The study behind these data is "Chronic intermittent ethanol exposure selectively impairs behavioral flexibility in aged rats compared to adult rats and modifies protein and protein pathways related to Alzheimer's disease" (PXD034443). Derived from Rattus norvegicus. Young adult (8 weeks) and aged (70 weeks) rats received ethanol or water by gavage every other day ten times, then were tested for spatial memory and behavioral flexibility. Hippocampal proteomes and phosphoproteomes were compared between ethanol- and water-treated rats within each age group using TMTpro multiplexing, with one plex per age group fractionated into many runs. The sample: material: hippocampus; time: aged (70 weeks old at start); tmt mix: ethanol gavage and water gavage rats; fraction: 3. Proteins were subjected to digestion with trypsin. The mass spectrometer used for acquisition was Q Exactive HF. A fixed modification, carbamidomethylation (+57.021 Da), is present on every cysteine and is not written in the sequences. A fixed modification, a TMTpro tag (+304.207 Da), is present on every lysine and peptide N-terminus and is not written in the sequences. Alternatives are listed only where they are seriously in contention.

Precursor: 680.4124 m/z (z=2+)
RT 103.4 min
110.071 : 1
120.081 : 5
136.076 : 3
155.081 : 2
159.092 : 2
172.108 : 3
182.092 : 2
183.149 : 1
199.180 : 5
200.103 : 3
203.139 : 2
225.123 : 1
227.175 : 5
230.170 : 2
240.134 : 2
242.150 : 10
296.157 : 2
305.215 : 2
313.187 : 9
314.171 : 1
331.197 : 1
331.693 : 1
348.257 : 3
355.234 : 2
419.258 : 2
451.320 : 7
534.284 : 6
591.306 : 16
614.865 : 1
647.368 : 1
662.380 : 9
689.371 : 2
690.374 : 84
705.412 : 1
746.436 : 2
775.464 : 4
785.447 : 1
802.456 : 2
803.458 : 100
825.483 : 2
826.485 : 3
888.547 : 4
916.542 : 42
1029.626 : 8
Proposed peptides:
1) NDGVLLLQAL (99%)
Calculated monoisotopic mass: 1358.8094 Da | Matched intensity: 87% | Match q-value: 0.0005 | From protein: General vesicular transport factor p115 (Uso1, P41542) | Location: 184-193 | Organism: Rattus norvegicus | Specificity: one end was not made by the enzyme
Peaks accounted for: 203.139 y2, 331.197 y3, 419.258 b1, 534.284 b2, 591.306 b3, 690.374 b4, 803.458 b5, 916.542 b6, 1029.626 b7, 313.187 y3-H2O, 314.171 y3-NH3, 785.447 b5-H2O, 662.380 a4, 775.464 a5, 888.547 a6, 172.108 int QA-CO, 199.180 int LL-CO, 200.103 int QA, 227.175 int LL, 242.150 int LQ, 355.234 int LLQ, 305.215 intact tag